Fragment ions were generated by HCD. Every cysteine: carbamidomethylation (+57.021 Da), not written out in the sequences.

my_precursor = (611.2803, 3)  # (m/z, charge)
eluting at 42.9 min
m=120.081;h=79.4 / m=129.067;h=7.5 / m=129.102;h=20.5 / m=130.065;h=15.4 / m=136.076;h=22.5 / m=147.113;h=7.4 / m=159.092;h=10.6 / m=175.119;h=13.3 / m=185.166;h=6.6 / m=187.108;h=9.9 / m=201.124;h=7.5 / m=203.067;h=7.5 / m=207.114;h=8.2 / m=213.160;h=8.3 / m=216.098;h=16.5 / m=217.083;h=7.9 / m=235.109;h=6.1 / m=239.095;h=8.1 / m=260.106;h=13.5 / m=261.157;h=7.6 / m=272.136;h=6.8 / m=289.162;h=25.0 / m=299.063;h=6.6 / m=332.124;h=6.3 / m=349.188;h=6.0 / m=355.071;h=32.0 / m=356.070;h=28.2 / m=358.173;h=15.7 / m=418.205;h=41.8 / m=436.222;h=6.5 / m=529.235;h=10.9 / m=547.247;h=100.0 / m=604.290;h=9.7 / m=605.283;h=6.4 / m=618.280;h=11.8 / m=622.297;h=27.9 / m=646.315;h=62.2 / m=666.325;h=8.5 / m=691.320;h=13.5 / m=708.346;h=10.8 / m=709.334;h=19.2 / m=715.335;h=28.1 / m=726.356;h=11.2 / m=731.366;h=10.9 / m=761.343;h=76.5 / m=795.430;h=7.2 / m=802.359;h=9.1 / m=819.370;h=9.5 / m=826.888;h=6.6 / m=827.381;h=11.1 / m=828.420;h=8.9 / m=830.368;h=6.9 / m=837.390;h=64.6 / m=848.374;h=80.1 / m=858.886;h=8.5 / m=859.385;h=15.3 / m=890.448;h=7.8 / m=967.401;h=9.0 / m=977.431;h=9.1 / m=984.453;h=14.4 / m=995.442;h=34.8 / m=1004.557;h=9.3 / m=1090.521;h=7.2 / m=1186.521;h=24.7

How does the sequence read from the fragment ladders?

The precursor, m/z 611.2803 with charge state 3+, has neutral mass 1830.819 Da.

The y series is read from the C-terminus and starts from water plus a proton (19.018):
y1 175.119: +156.101 = R
y2 289.162: +114.043 = N
y3 418.205: +129.043 = E
y4 547.247: +129.042 = E
y5 646.315: +99.068 = V
y6 761.343: +115.028 = D
y7 848.374: +87.031 = S
y8 995.442: +147.068 = F
The gap from the last y ion to the whole peptide (MH+) is 836.38, which corresponds to a gap, left open

b series read N-terminus first; origin at a proton (1.007):
b ion 349.188: +348.181 = a gap, left open
b ion 436.222: +87.034 = S
b ion 622.297: +186.075 = W
b ion 709.334: +87.037 = S
b ion 837.390: +128.056 = Q
b ion 984.453: +147.063 = F
b ion 1186.521: +202.068 = a gap consistent with A + M, or D + S

That gives (348.181 Da)SWSQFSDVEENR; these steps do not settle the rest.

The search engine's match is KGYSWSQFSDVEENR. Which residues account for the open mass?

KGY weighs 348.180, for the gap of 348.181.
Peptide mass: 1830.817 Da (calculated).

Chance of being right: 99%
Identified fragments:
175.119,y1
289.162,y2
418.205,y3
547.247,y4
646.315,y5
761.343,y6
848.374,y7
995.442,y8
349.188,b3
436.222,b4
622.297,b5
709.334,b6
837.390,b7
984.453,b8
1186.521,b10
272.136,y2-NH3
529.235,y4-H2O
830.368,y7-H2O
977.431,y8-H2O
604.290,b5-H2O
691.320,b6-H2O
605.283,p-H2O^3
203.067,internal SD
207.114,internal FS-CO
216.098,internal SQ
235.109,internal FS
120.081,F immonium
136.076,Y immonium
159.092,W immonium